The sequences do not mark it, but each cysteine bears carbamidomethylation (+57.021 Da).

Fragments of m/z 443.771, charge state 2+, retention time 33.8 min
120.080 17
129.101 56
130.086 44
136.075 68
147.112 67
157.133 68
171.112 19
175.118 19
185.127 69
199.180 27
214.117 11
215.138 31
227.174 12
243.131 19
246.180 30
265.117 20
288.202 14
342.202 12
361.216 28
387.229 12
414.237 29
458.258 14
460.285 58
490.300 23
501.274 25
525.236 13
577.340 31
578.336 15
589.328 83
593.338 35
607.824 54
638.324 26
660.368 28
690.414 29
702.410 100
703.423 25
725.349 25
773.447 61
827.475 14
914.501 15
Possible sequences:
1. LALEVVSR - 0.99
Modified residues: none | Molecular formula: C39H71N11O12 | Monoisotopic mass: 885.5284 Da | Intensity explained: 38% | Bonds covered: 6 of 7 | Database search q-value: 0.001 | Taxon: Caenorhabditis elegans
Annotated peaks:
120.080 17 ?
129.101 56 ?
130.086 44 ?
136.075 68 ?
147.112 67 ?
157.133 68 a2
171.112 19 ?
175.118 19 y1
185.127 69 b2
199.180 27 ?
214.117 11 ?
215.138 31 ?
227.174 12 ?
243.131 19 ?
246.180 30 ?
265.117 20 ?
288.202 14 ?
342.202 12 LEV internal
361.216 28 y3
387.229 12 y7++
414.237 29 ?
458.258 14 ?
460.285 58 y4
490.300 23 ?
501.274 25 ?
525.236 13 ?
577.340 31 ?
578.336 15 ?
589.328 83 y5
593.338 35 ?
607.824 54 ?
638.324 26 ?
660.368 28 ?
690.414 29 ?
702.410 100 y6
703.423 25 ?
725.349 25 ?
773.447 61 y7
827.475 14 ?
914.501 15 ?

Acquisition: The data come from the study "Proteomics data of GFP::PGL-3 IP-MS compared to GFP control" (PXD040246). Organism(s): Caenorhabditis elegans. Conditions of this sample: material: embryos; treatment: heat stress (26 °C); extract: GFP-Trap immunoprecipitation. Digestion was done with trypsin. Recorded with HCD fragmentation (instrument: Orbitrap Exploris 480).